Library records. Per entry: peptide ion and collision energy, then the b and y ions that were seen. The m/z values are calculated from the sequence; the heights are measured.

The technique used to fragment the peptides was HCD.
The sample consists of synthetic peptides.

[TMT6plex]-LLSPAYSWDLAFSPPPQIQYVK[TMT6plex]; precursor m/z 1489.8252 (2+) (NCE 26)
343.254; 5 (b1)
376.276; 24 (y1)
456.338; 11 (b2)
475.344; 7 (y2)
543.370; 21 (b3)
638.407; 11 (y3)
711.460; 6 (b5)
766.466; 12 (y4)
874.524; 13 (b6)
879.550; 3 (y5)
961.556; 7 (b7)
1104.661; 6 (y7)
1147.635; 6 (b8)
1201.714; 13 (y8)
1218.644; 5 (y19(2+))
1262.662; 22 (b9)
1298.767; 100 (y9)
1375.746; 10 (b10)
1385.799; 29 (y10)
1446.783; 13 (b11)
1532.867; 9 (y11)
1593.851; 16 (b12)
1603.905; 5 (y12)
1680.883; 33 (b13)
1716.989; 5 (y13)

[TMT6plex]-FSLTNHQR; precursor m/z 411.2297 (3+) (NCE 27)
175.119; 55 (y1)
220.622; 61 (y3(2+))
277.643; 34 (y4(2+))
303.178; 62 (y2)
328.167; 28 (y5(2+))
384.709; 20 (y6(2+))
440.236; 89 (y3)
464.271; 69 (b2)
554.279; 100 (y4)
577.355; 38 (b3)
655.327; 33 (y5)
678.402; 20 (b4)
792.445; 26 (b5)

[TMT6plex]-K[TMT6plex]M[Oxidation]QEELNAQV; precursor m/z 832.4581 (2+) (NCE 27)
246.145; 6 (y2)
317.182; 2 (y3)
431.225; 2 (y4)
544.309; 2 (y5)
560.807; 9 (b5(2+))
587.428; 3 (b1)
617.349; 13 (b6(2+))
674.371; 36 (b7(2+))
709.889; 52 (b8(2+))
773.919; 100 (b9(2+))
991.565; 3 (b4)
1120.607; 3 (b5)
1233.691; 4 (b6)
1347.734; 3 (b7)
1418.771; 4 (b8)

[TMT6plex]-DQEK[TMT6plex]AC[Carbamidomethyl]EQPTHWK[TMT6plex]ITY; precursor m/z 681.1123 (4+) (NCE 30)
480.282; 12 (b4(2+))
515.800; 25 (b5(2+))
538.808; 25 (y6(2+))
594.966; 25 (b11(3+))
595.816; 25 (b6(2+))
656.993; 12 (b12(3+))
660.337; 62 (b7(2+))
724.366; 100 (b8(2+))
753.471; 38 (y4)
823.416; 50 (b10(2+))
939.550; 38 (y5)

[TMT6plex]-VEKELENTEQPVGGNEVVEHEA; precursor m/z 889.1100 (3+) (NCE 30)
356.156; 13 (y3)
485.199; 10 (y4)
536.298; 6 (b7(2+))
584.267; 13 (y5)
586.376; 8 (b3)
586.822; 12 (b8(2+))
618.796; 35 (y12(2+))
651.343; 8 (b9(2+))
683.336; 6 (y6)
828.503; 19 (b5)
926.421; 6 (y8)
957.545; 29 (b6)
983.443; 13 (y9)
1040.464; 44 (y10)
1071.588; 13 (b7)
1139.533; 15 (y11)
1172.636; 8 (b8)
1236.585; 100 (y12)
1301.679; 23 (b9)
1364.644; 6 (y13)
1429.737; 29 (b10)